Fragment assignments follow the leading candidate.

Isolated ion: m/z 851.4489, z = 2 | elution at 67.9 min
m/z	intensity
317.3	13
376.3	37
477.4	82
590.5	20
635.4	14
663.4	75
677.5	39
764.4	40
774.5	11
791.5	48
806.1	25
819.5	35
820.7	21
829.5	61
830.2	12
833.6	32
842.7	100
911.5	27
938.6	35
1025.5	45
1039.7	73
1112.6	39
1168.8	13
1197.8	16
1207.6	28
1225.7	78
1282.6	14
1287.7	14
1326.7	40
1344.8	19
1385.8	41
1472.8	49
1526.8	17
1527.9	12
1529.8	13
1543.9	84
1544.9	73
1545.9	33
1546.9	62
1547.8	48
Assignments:
376.3 → y1 +K(+229.16)
477.4 → y2 +T
590.5 → y3 +I
677.5 → y4 +S
791.5 → y5 +N
938.6 → y6 +F
1039.7 → y7 +T
1168.8 → y8 +E
1385.8 → y10 +C(+57.02)G
317.3 → b1 +(+229.16)-S
663.4 → b4 +C(+57.02)GE
764.4 → b5 +T
911.5 → b6 +F
1025.5 → b7 +N
1112.6 → b8 +S
1326.7 → b10 +IT
774.5 → y5-NH3
1207.6 → b9-H2O
635.4 → a4
1225.7 → y9 or b9
842.7 → parent-H2O++
Best match: (+229.16)-SC(+57.02)GETFNSITK(+229.16)
ID confidence: 0.99
Monoisotopic mass: 1700.8809 Da
Intensity explained: 58%
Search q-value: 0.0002
Protein's organism: Homo sapiens

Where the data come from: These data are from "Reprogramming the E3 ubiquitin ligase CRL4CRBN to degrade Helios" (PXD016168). The analysed material came from Homo sapiens. Conditions of this sample: run type: fraction series; strain: Jurkat; material: cells; health: T-cell acute lymphoblastic leukemia cell line; time: 4 hours; tmt channels: vehicle (DMSO) x3, ALV1 1 µM, ALV2 1 µM; fraction: 20. The proteins had been digested by trypsin. Recorded with CID fragmentation (instrument: Orbitrap Fusion Lumos). Expect fragment mass errors of up to 0.5 m/z.